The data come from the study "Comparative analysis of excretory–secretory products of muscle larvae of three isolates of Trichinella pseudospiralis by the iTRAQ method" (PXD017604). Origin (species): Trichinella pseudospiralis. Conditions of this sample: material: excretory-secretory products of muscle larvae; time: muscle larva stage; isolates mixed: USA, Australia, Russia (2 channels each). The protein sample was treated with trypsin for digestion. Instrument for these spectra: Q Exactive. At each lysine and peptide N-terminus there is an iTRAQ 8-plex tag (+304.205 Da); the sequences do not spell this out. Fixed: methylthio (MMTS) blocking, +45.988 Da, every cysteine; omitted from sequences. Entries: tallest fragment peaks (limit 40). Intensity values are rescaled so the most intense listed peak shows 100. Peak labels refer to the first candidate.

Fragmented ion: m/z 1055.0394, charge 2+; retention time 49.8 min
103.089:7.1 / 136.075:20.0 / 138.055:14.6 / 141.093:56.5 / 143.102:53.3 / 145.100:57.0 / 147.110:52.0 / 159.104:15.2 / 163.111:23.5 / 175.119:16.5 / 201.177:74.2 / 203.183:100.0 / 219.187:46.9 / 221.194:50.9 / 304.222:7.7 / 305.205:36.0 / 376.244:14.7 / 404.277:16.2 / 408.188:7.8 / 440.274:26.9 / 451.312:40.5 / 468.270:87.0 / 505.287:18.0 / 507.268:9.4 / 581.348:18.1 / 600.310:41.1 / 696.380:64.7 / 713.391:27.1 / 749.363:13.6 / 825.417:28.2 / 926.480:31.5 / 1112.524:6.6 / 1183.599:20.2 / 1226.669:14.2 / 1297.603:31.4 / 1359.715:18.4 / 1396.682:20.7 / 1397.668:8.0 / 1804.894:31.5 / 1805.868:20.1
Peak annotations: y1 451.31, y2 600.31, y3 713.39, y8 1183.60, b1 468.27, b2 581.35, b3 696.38, b4 825.42, b5 926.48, b7 1112.52, b9 1297.60, b10 1396.68, a1 440.27, imm. Y 136.08
Sequence: YLDETQ(+0.98)GANVICK
How sure: moderate, 75%
Competing matches: YLDETQGAN(+0.98)VICK - very low, 20%
Precursor neutral mass: 2108.064 Da